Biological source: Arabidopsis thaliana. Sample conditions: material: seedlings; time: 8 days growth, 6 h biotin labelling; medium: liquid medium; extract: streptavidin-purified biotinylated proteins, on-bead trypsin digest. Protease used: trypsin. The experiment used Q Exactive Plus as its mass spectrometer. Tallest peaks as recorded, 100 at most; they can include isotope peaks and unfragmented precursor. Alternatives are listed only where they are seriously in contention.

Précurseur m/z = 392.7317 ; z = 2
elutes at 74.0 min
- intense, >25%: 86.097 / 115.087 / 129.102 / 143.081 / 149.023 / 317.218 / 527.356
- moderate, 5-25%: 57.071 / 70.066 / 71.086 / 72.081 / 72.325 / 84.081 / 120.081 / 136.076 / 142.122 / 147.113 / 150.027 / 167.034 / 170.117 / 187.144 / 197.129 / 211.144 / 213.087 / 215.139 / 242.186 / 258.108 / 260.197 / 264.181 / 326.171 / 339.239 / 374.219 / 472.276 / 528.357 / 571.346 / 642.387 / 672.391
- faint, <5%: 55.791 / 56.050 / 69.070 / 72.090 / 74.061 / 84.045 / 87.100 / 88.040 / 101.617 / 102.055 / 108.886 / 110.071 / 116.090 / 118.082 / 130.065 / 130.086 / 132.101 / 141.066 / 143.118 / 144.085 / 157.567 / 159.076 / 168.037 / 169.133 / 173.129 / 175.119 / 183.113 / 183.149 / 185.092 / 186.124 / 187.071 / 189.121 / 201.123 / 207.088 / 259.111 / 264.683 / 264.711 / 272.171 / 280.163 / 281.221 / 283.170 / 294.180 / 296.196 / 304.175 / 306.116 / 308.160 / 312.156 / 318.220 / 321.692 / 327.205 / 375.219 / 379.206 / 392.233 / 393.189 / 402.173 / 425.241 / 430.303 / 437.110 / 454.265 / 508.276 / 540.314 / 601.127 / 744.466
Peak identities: 70.066 is Imm-P; 84.081 is Imm-K-NH3; 86.097 is Imm-L/I; 87.100 is Imm-L/I M+1; 88.040 is Imm-D; 115.087 is a2; 116.090 is a2 M+1; 132.101 is y1; 143.081 is b2; 144.085 is b2 M+1; 159.076 is AD-CO internal; 183.149 is PL-CO internal; 185.092 is DP-CO internal; 186.124 is KG internal; 187.071 is AD internal; 189.121 is y2; 211.144 is PL internal; 213.087 is DP internal; 242.186 is LK internal; 258.108 is b3; 259.111 is b3 M+1; 264.181 is y5^2+; 264.683 is y5^2+ M+1; 317.218 is y3; 318.220 is y3 M+1; 321.692 is y6^2+; 326.171 is DPL internal; 339.239 is PLK internal; 430.303 is y4; 454.265 is DPLK internal; 527.356 is y5; 528.357 is y5 M+1; 642.387 is y6
Peptide call: AADPLKGL
ID confidence: 99%
PTMs: none; Formula: C35H61N9O11; Theoretical neutral mass: 783.4491 Da; Bonds covered: 6 of 7; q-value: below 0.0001; Neutral mass: 783.449 Da